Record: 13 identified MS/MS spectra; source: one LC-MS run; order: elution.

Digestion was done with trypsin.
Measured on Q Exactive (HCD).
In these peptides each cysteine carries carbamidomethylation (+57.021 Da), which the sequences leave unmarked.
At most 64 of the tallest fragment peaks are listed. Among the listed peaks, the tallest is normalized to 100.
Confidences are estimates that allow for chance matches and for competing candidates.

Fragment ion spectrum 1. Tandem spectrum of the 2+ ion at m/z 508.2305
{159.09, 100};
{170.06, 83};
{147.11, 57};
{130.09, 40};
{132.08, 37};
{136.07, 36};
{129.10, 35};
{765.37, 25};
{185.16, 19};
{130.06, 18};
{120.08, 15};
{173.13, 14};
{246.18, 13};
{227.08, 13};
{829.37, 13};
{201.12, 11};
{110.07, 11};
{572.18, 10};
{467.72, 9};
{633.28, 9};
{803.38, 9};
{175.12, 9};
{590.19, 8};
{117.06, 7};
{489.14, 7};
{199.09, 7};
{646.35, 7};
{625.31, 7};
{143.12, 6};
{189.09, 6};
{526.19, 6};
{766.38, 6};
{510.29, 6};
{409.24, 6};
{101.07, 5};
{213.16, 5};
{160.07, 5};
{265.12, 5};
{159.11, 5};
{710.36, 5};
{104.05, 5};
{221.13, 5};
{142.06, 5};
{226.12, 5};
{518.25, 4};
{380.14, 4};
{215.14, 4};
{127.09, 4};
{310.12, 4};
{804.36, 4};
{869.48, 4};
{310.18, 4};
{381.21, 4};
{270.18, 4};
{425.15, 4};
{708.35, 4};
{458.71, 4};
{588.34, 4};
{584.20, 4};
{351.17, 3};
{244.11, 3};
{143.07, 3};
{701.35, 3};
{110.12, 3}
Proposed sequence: WGM[Oxidation]DTYVK, probability 99%
Molecular formula: C46H66N10O14S; Share of listed intensity explained: 45%; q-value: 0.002; Measured neutral mass: 1014.446 Da
Fragment ions: y1 147.11, y2 246.18, y3 409.24, y4 510.29, y5 625.31, y7 829.37, b2 244.11, y1-H2O 129.10, y1-NH3 130.09, y6-CH4SO 708.35, y7-CH4SO 765.37, int. DTY 380.14, imm(M) 104.05, imm(Y) 136.07, imm(W) 159.09

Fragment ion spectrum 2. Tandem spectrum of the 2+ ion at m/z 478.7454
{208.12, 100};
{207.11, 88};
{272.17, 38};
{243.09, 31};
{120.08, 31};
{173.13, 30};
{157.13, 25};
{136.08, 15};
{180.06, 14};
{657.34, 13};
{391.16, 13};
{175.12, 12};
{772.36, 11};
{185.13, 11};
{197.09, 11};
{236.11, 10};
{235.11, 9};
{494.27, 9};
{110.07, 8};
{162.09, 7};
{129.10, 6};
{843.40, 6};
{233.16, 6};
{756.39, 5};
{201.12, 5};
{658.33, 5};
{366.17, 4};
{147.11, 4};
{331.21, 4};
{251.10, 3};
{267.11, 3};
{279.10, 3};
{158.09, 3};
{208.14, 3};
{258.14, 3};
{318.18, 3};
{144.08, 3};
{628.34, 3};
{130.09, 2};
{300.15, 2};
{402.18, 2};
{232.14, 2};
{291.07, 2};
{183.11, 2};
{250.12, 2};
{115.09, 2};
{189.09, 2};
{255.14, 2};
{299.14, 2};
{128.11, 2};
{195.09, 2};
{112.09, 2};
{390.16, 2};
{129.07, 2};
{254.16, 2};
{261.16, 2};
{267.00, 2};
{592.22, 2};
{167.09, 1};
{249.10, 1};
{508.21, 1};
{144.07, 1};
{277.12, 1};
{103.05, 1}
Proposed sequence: LADYYVGR, probability 99%
Molecular formula: C44H65N11O13; Share of listed intensity explained: 19%; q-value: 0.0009; Measured neutral mass: 955.476 Da
Fragment ions: y1 175.12, y2 232.14, y3 331.21, y4 494.27, y5 657.34, y6 772.36, y7 843.40, b2 185.13, b3 300.15, y1-NH3 158.09, a2 157.13, imm(R-NH3) 112.09, imm(Y) 136.08

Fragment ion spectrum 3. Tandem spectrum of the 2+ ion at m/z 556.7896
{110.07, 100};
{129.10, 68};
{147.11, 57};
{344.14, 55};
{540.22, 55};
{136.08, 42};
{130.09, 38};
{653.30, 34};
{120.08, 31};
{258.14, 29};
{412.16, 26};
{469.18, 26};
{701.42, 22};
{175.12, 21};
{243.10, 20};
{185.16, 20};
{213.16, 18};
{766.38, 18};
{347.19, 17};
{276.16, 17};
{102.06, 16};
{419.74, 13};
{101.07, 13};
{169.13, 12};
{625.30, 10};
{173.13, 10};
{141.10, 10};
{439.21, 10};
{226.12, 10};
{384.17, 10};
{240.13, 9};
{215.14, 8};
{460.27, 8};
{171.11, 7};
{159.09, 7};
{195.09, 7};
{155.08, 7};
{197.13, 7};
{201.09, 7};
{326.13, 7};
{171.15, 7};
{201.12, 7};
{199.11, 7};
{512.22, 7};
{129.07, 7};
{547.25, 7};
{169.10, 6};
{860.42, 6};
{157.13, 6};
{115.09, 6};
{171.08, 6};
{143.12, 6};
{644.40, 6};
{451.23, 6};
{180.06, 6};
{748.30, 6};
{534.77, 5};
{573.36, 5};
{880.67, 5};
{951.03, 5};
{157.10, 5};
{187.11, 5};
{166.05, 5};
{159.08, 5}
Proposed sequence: [Gln->pyro-Glu]-QYHGAILAEK, probability 99%
Molecular formula: C51H77N13O15; Share of listed intensity explained: 63%; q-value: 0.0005; Measured neutral mass: 1111.565 Da
Fragment ions: y1 147.11, y2 276.16, y3 347.19, y4 460.27, y5 573.36, y6 644.40, y7 701.42, y8^2 419.74, b3 412.16, b4 469.18, b5 540.22, b6 653.30, b7 766.38, y1-H2O 129.10, y1-NH3 130.09, y2-H2O 258.14, a3 384.17, a5 512.22, a6 625.30, int. GA 129.07, int. HG 195.09, int. AE 201.09, imm(Q) 101.07, imm(E) 102.06, imm(H) 110.07, imm(Y) 136.08

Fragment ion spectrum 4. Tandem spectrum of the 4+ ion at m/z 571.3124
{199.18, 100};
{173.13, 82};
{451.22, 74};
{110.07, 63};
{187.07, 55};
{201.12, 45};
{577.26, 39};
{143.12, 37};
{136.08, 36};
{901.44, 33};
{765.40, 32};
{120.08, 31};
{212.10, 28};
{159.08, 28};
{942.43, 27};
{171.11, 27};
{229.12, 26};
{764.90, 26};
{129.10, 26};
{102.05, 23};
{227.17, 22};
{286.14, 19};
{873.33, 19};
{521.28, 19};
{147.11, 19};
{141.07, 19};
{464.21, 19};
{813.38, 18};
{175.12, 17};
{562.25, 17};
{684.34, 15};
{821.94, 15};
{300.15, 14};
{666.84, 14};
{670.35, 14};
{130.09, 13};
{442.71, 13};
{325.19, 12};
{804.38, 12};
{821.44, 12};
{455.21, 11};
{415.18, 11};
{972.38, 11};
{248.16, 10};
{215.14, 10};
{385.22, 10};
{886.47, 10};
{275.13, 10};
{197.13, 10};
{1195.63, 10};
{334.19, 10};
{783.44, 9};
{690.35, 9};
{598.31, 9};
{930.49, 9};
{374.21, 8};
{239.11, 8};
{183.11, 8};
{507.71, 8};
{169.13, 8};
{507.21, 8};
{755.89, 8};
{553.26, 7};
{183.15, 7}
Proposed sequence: IIGEVELPVHHQFLVGEHTK, probability 99%
Molecular formula: C105H164N28O29; Share of listed intensity explained: 39%; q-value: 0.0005; Measured neutral mass: 2281.220 Da
Fragment ions: y1 147.11, y2 248.16, y3 385.22, y6 670.35, y7 783.44, y8 930.49, y10 1195.63, y10^2 598.31, y11^2 666.84, y13^2 764.90, y14^2 821.44, b2 227.17, y1-H2O 129.10, y1-NH3 130.09, y5-H2O 553.26, y9-NH3^2 521.28, y13-H2O^2 755.89, a2 199.18, int. GEV 286.14, int. IGE 300.15, int. PVH 334.19, int. GEVE 415.18, imm(E) 102.05, imm(H) 110.07, imm(F) 120.08, y13^2 M+1 765.40

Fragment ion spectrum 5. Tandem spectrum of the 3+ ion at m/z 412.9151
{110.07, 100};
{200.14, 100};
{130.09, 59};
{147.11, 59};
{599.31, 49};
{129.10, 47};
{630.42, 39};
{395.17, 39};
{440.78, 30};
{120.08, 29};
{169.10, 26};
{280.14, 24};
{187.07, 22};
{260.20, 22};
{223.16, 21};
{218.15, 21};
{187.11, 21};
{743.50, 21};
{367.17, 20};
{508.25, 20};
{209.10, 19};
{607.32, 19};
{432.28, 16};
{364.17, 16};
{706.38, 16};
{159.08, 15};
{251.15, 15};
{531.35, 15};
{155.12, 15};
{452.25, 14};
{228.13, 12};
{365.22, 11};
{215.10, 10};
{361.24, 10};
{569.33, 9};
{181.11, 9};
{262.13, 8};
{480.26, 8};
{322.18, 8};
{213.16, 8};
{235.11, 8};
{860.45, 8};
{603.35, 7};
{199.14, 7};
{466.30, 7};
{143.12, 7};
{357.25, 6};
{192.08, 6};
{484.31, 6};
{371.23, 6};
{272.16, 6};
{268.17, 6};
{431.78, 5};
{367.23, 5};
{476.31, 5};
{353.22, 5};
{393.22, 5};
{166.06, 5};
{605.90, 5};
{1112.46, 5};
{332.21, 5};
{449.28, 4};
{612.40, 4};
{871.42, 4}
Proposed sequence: VDAAHIVVATLK, probability 99%
Molecular formula: C56H97N15O16; Share of listed intensity explained: 51%; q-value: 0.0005; Measured neutral mass: 1235.723 Da
Fragment ions: y1 147.11, y2 260.20, y3 361.24, y4 432.28, y5 531.35, y6 630.42, y7 743.50, y8^2 440.78, y11^2 569.33, b2 215.10, b6 607.32, b7 706.38, y1-H2O 129.10, y1-NH3 130.09, y6-H2O 612.40, y8-H2O^2 431.78, a2 187.11, int. VAT 272.16, int. AAH 280.14, int. AHI 322.18, int. VVAT 371.23, int. AAHI 393.22, int. DAAH 395.17, int. HIVV 449.28, imm(H) 110.07

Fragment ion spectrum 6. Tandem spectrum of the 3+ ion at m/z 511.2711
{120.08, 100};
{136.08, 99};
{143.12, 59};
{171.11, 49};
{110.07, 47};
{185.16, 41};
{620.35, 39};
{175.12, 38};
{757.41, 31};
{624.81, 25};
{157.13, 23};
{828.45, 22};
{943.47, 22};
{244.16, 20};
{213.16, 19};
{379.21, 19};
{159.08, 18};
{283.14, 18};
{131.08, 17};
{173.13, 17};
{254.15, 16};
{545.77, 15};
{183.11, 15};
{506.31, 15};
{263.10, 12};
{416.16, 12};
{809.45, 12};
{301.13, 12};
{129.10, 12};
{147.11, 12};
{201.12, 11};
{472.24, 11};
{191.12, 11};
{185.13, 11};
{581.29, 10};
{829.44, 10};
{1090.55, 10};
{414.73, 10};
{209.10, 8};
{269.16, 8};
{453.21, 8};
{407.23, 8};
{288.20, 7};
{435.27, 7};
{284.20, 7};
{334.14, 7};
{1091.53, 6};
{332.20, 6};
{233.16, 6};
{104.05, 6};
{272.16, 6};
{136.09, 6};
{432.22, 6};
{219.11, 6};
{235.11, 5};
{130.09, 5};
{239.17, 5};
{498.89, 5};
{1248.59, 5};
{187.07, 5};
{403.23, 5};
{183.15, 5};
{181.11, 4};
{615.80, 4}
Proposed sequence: VAISAFDAHNAFIR, probability 99%
Molecular formula: C70H106N20O19; Share of listed intensity explained: 69%; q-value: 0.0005; Measured neutral mass: 1530.791 Da
Fragment ions: y1 175.12, y2 288.20, y3 435.27, y4 506.31, y5 620.35, y6 757.41, y6^2 379.21, y7 828.45, y7^2 414.73, y8 943.47, y8^2 472.24, y9 1090.55, y9^2 545.77, y10^2 581.29, y11 1248.59, y11^2 624.81, b2 171.11, b3 284.20, y11-H2O^2 615.80, a2 143.12, int. SA-CO 131.08, int. AI-CO 157.13, int. SA 159.08, int. IS-CO 173.13, int. AH-CO 181.11, int. IS-H2O 183.11, int. AI 185.13, int. DA 187.07, int. AF-CO 191.12, int. IS 201.12, int. AH 209.10, int. AF 219.11, int. FD-CO 235.11, int. AIS-H2O 254.15, int. FD 263.10, int. AIS 272.16, int. AFI 332.20, int. AFD 334.14, imm(H) 110.07, imm(F) 120.08

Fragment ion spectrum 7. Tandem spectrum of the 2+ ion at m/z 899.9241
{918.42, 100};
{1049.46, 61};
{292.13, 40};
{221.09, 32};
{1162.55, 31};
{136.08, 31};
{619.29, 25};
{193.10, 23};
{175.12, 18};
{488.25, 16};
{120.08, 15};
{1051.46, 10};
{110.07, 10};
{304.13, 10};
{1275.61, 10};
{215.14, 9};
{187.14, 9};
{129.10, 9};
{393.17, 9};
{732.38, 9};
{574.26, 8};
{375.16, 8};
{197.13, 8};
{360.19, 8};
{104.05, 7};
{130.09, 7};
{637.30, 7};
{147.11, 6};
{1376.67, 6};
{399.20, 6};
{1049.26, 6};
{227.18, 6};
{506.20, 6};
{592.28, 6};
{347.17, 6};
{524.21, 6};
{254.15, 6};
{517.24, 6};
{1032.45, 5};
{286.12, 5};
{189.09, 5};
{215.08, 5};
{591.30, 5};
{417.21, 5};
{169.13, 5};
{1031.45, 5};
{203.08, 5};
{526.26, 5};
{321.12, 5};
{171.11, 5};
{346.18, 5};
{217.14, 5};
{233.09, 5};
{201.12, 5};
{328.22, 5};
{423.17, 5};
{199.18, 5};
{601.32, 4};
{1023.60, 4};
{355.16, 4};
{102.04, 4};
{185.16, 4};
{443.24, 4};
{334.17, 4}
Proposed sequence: GYAMTLIMPSNSTQER, probability 99%
Molecular formula: C75H123N21O26S2; Share of listed intensity explained: 69%; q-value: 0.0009; Measured neutral mass: 1797.834 Da
Fragment ions: y1 175.12, y8 918.42, y9 1049.46, y10 1162.55, b2 221.09, b3 292.13, b4 423.17, b5 524.21, b6 637.30, y9-H2O 1031.45, b2-H2O 203.08, b5-H2O 506.20, b6-H2O 619.29, b7-H2O 732.38, a2 193.10, int. TL-CO 187.14, int. ST 189.09, int. TL-H2O 197.13, int. LI-CO 199.18, int. MT-H2O 215.08, int. TL 215.14, int. LI 227.18, int. MT 233.09, int. AMT-H2O 286.12, int. AMT 304.13, int. TLI 328.22, int. MTL 346.18, int. AMTL 417.21, imm(M) 104.05, imm(Y) 136.08, y9-H2O M+1 1032.45

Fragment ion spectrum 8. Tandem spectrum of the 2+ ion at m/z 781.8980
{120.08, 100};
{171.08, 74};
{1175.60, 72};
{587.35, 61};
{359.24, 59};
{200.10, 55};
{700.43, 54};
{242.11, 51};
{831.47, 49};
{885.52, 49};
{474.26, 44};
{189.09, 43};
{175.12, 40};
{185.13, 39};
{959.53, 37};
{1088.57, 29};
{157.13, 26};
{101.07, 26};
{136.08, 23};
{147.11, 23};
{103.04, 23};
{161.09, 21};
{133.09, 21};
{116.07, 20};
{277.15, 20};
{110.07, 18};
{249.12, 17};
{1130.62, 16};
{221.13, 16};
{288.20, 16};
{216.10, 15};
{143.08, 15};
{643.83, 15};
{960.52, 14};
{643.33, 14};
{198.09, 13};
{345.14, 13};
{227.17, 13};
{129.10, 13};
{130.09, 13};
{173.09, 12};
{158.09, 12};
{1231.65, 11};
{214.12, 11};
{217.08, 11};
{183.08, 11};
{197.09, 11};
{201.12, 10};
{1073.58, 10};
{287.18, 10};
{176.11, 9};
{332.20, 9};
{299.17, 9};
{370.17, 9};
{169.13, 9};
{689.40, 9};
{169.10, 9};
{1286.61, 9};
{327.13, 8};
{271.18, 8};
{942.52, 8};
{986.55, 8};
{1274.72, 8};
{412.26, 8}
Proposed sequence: STAQSEQMILDALR, probability 99%
Molecular formula: C64H111N19O24S; Share of listed intensity explained: 58%; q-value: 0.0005; Measured neutral mass: 1561.781 Da
Fragment ions: y1 175.12, y2 288.20, y3 359.24, y4 474.26, y5 587.35, y6 700.43, y7 831.47, y8 959.53, y9 1088.57, y10 1175.60, b2 189.09, y1-NH3 158.09, y2-NH3 271.18, y11-H2O^2 643.33, y11-NH3^2 643.83, b2-H2O 171.08, b3-H2O 242.11, b4-H2O 370.17, a2 161.09, int. TA 173.09, int. QS-H2O 198.09, int. AQ 200.10, int. QS 216.10, int. SE 217.08, int. IL 227.17, int. QSE-H2O 327.13, int. QSE 345.14, imm(Q) 101.07
Probable co-eluting peptide: IAFTGSTPVGQLIMK, charge 2, m/z 781.93; its peaks: y1 147.11, b2 185.13, b3 332.20, y6 689.40, y8 885.52, y11 1130.62

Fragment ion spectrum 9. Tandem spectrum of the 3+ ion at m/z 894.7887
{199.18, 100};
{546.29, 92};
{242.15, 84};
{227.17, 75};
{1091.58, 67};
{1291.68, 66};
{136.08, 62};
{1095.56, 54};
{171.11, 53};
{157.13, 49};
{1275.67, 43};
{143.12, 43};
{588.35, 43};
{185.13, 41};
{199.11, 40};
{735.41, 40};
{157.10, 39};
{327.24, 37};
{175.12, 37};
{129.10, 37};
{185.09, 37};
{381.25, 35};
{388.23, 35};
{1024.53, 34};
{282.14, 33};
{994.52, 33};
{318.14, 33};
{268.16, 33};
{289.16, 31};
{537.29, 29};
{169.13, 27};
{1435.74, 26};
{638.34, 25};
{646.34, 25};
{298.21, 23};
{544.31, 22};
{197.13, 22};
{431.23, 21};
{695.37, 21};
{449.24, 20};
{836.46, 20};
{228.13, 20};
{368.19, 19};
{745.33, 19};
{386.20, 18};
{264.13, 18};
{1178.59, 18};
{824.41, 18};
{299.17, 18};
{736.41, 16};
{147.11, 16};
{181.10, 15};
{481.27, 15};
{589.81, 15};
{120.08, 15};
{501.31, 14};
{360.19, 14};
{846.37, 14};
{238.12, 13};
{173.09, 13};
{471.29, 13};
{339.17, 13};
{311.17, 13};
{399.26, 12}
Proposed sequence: LIATYPTTVGSSDTPSPTGTFSIVNR, probability 99%
Molecular formula: C118H188N30O41; Share of listed intensity explained: 58%; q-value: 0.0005; Measured neutral mass: 2681.344 Da
Fragment ions: y1 175.12, y2 289.16, y3 388.23, y4 501.31, y5 588.35, y6 735.41, y7 836.46, y9 994.52, y10 1091.58, y10^2 546.29, y11^2 589.81, y12 1275.67, y12^2 638.34, b2 227.17, b3 298.21, b4 399.26, y10-H2O^2 537.29, y16-H2O^2 824.41, b4-H2O 381.25, b5-H2O 544.31, a2 199.18, int. VG-CO 129.10, int. VG 157.10, int. PT-CO 171.11, int. AT 173.09, int. PT-H2O 181.10, int. PS 185.09, int. PT 199.11, int. PSP-H2O 264.13, int. PSP 282.14, int. IATY 449.24, imm(F) 120.08, imm(Y) 136.08
Probable co-eluting peptide: AIGIGSPVASLESNYALK, charge 2, m/z 895.49; its peaks: y1 147.11, b2 185.13, b3 242.15, y6 695.37, y9 1024.53, y10 1095.56, y12 1291.68, y14 1435.74

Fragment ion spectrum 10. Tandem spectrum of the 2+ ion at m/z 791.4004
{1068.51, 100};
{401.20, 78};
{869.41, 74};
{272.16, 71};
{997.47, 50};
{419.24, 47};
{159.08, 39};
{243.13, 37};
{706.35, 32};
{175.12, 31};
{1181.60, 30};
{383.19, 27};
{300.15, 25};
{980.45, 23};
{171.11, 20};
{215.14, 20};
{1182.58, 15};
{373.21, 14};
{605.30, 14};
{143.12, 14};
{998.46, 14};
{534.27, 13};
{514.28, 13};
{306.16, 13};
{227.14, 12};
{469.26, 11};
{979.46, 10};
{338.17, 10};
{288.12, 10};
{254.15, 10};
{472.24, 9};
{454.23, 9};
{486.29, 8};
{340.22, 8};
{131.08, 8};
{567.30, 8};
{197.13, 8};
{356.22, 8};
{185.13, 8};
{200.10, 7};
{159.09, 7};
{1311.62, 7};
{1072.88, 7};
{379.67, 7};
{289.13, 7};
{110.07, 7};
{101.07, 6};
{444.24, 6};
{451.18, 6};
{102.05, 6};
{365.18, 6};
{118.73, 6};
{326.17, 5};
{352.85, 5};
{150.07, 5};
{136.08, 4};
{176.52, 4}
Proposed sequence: TGLEIAQYTADIMR, probability 99%
Molecular formula: C68H112N18O23S; Share of listed intensity explained: 83%; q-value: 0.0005; Measured neutral mass: 1580.786 Da
Fragment ions: y1 175.12, y2 306.16, y3 419.24, y4 534.27, y5 605.30, y6 706.35, y7 869.41, y8 997.47, y9 1068.51, y10 1181.60, b2 159.08, b3 272.16, b4 401.20, b5 514.28, y2-NH3 289.13, y8-H2O 979.46, y8-NH3 980.45, b3-H2O 254.15, b4-H2O 383.19, a2 131.08, a4 373.21, a5 486.29, int. GL-CO 143.12, int. GL 171.11, int. IA 185.13, int. AQ 200.10, int. LE-CO 215.14, int. LE 243.13, int. TAD 288.12, int. GLE 300.15, int. LEI 356.22, int. YTAD 451.18, imm(Q) 101.07, imm(E) 102.05, imm(Y) 136.08

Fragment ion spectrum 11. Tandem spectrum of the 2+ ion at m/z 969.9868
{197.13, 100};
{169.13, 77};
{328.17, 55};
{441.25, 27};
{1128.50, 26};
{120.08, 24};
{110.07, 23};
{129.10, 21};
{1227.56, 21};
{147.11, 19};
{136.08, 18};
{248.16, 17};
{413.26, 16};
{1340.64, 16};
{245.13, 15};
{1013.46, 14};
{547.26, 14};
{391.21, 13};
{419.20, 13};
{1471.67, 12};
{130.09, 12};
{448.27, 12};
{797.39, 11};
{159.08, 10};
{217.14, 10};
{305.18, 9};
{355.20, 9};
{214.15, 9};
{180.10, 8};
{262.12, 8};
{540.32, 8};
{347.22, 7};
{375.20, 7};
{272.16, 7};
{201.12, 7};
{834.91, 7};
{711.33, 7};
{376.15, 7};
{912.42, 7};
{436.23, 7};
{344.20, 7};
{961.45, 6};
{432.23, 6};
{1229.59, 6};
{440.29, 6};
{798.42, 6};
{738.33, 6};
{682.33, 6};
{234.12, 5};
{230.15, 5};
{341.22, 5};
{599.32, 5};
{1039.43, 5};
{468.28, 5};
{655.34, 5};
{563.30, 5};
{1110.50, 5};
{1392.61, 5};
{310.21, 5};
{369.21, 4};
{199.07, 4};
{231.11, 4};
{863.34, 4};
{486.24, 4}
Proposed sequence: TGIPVMLVDTDSFDTVTK, probability 99%
Molecular formula: C85H139N19O30S; Share of listed intensity explained: 47%; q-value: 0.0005; Measured neutral mass: 1937.959 Da
Fragment ions: y1 147.11, y2 248.16, y3 347.22, y4 448.27, y5 563.30, y7 797.39, y8 912.42, y9 1013.46, y10 1128.50, y11 1227.56, y12 1340.64, y13 1471.67, b2 159.08, b3 272.16, b4 369.21, b5 468.28, b6 599.32, b12 1229.59, y1-H2O 129.10, y1-NH3 130.09, y2-H2O 230.15, y10-H2O 1110.50, a4 341.22, a5 440.29, precursor-NH3^2 961.45, int. IPV 310.21, int. PVM 328.17, int. VML 344.20, int. IPVM 441.25, int. PVMLV 540.32, int. PVMLVD 655.34, imm(F) 120.08

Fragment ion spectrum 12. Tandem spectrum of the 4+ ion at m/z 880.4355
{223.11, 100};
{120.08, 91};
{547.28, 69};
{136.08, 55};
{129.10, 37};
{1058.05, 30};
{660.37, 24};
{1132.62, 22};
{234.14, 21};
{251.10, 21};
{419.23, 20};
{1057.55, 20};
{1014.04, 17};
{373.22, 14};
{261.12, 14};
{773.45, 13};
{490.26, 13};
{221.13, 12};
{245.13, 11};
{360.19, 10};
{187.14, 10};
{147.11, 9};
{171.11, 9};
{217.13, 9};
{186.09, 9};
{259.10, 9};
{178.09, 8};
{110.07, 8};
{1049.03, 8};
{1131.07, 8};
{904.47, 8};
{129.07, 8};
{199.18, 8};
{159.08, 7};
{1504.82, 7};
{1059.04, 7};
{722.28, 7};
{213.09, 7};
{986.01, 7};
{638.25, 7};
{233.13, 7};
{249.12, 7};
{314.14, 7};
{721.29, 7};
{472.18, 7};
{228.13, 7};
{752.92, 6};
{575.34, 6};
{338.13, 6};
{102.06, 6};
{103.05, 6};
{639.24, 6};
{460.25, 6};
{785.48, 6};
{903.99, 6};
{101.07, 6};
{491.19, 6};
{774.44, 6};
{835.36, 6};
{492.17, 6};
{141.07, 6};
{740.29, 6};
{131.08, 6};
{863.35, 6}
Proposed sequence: SYSGNFTIGTETFSGYTNSPFKPYVLIGAGQSK, probability 90%
Molecular formula: C161H236N38O51; Share of listed intensity explained: 85%; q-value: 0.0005; Measured neutral mass: 3517.713 Da
Fragment ions: y1 147.11, y2 234.14, y4 419.23, y5 490.26, y6 547.28, y7 660.37, y8 773.45, y11 1132.62, y14^2 752.92, y17^2 903.99, y19^2 1014.04, y20^2 1057.55, b2 251.10, b3 338.13, y1-H2O 129.10, y20-NH3^2 1049.03, b5-H2O 491.19, b5-NH3 492.17, b6-H2O 638.25, b6-NH3 639.24, b7-NH3 740.29, a2 223.11, int. GA 129.07, int. GT-CO 131.08, int. GT-H2O 141.07, int. GT 159.08, int. IG 171.11, int. GQ 186.09, int. PF-CO 217.13, int. FT-CO 221.13, int. PY-CO 233.13, int. PF 245.13, int. FT 249.12, int. SGN 259.10, int. PY 261.12, int. GAGQ 314.14, int. PYV 360.19, int. PFK 373.22, int. SPFK 460.25, imm(Q) 101.07, imm(E) 102.06, imm(F) 120.08, imm(Y) 136.08, y20^2 M+1 1058.05

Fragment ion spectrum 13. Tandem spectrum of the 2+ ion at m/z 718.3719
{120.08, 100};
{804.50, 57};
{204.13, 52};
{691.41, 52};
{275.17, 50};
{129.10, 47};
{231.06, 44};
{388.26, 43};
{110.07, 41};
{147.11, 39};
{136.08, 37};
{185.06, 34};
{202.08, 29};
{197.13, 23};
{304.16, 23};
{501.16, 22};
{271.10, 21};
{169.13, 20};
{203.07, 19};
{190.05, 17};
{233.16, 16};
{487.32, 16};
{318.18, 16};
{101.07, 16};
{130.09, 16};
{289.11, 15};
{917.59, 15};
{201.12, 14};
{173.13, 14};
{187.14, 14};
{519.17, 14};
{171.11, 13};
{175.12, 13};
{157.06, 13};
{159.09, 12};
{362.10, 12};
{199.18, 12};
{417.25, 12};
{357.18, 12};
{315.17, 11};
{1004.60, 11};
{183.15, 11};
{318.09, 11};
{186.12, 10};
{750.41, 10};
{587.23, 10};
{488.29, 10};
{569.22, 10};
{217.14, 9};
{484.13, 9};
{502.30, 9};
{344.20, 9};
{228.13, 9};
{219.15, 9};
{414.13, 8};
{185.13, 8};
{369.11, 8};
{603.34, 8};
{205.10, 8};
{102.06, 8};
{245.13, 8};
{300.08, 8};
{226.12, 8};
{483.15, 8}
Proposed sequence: DDSNSILGFVLAGK, probability 99%
Molecular formula: C63H102N16O22; Share of listed intensity explained: 65%; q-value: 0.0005; Measured neutral mass: 1434.729 Da
Fragment ions: y1 147.11, y2 204.13, y3 275.17, y4 388.26, y5 487.32, y7 691.41, y8 804.50, y9 917.59, y12^2 603.34, b2 231.06, b3 318.09, b5 519.17, y1-H2O 129.10, y1-NH3 130.09, y2-H2O 186.12, b3-H2O 300.08, b4-H2O 414.13, b5-H2O 501.16, a2 203.07, int. LG 171.11, int. SI-CO 173.13, int. LA 185.13, int. SI 201.12, int. SN 202.08, int. GF 205.10, int. SNS-H2O 271.10, int. SNS 289.11, int. GFV 304.16, int. NSI 315.17, int. LGF 318.18, int. LGFV 417.25, imm(F) 120.08